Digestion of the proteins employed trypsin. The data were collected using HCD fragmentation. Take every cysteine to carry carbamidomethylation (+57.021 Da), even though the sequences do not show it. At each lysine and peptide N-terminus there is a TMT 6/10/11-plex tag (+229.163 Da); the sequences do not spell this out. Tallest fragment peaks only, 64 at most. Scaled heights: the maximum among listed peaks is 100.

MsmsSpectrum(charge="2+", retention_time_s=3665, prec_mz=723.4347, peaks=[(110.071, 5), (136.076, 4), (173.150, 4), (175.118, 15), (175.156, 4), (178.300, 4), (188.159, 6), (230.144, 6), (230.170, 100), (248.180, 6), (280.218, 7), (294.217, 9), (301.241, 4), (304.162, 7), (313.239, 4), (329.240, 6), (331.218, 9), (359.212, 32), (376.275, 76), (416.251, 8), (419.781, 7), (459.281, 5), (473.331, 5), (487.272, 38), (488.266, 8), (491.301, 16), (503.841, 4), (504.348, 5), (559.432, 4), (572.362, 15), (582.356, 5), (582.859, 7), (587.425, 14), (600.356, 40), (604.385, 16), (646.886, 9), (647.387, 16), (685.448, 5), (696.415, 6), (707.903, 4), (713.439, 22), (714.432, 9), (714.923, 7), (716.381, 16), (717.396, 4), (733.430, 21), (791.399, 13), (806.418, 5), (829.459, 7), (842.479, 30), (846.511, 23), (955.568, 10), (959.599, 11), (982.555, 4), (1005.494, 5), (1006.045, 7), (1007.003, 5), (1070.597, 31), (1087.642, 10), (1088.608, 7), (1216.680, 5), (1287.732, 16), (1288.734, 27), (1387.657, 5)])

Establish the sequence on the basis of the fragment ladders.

With m/z 723.4347 and charge 2+, the precursor has a neutral mass of 1444.855 Da.

Series: y; read from: C-terminus; start: water plus a proton (19.018):
y1 376.275: +357.257 = K(+229.16)
y2 491.301: +115.026 = D
y3 604.385: +113.084 = L/I
y4 733.430: +129.045 = E
y5 846.511: +113.081 = L/I
y6 959.599: +113.088 = L/I
y7 1087.642: +128.043 = Q
The whole peptide (MH+) lies 358.22 above the last y ion, matching E with the terminal +229.16

b series from the N-terminal end, starting value H+ (1.007):
b1 359.212: +358.205 = E with the terminal +229.16
b2 487.272: +128.060 = Q
b3 600.356: +113.084 = L/I
b4 713.439: +113.083 = L/I
b5 842.479: +129.040 = E
b6 955.568: +113.089 = L/I
b7 1070.597: +115.029 = D
From the end of the b ladder to the whole peptide (MH+, less water): 357.25 = K(+229.16)

Peptide match EQIIELDK; calc. mass 1444.854 Da. The ladders do not distinguish L from I.

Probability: 99%
Peaks accounted for:
mz,ion
230.170,cleaved tag
376.275,y1
600.356,b3
487.272,b2
359.212,b1
1070.597,b7
842.479,b5
846.511,y5
713.439,b4
733.430,y4
491.301,y2
604.385,y3
572.362,a3
959.599,y6
1087.642,y7
955.568,b6
714.432,precursor-H2O++
331.218,a1
714.923,precursor-NH3++
696.415,b4-NH3
685.448,a4
459.281,a2